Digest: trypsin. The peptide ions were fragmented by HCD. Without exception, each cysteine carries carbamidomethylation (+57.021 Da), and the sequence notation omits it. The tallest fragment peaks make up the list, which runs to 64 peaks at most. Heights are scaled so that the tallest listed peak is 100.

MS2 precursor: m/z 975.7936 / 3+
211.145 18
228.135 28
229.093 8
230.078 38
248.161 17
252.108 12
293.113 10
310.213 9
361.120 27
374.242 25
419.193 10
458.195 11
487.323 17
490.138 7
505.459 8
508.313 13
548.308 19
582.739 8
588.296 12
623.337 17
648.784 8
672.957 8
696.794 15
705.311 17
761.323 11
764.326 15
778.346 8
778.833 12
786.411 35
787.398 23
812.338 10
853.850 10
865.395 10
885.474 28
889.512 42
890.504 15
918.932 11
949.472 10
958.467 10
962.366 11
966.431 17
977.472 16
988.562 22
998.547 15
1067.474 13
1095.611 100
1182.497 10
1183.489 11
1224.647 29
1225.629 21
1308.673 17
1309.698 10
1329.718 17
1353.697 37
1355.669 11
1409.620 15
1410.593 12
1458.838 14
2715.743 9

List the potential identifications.
INEEQHNTTNNNYEEPLVYDFLTK (confident, 99%)

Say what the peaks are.
211.145 (internal PL) | 228.135 (b2) | 229.093 (internal NN) | 248.161 (y2) | 252.108 (internal HN) | 293.113 (internal YE) | 310.213 (internal PLV) | 508.313 (y4) | 548.308 (y9++) | 582.739 (b10-NH3++) | 623.337 (y5) | 696.794 (b12-NH3++) | 705.311 (b12++) | 786.411 (y6) | 865.395 (b7) | 885.474 (y7) | 966.431 (b8) | 998.547 (y8) | 1067.474 (b9) | 1095.611 (y9) | 1224.647 (y10) | 1353.697 (y11) | 1409.620 (b12)

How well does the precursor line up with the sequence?
The calculated m/z comes out at 975.7894, for an error of +4.3 ppm.

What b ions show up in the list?
b2, b7, b8, b9 and b12.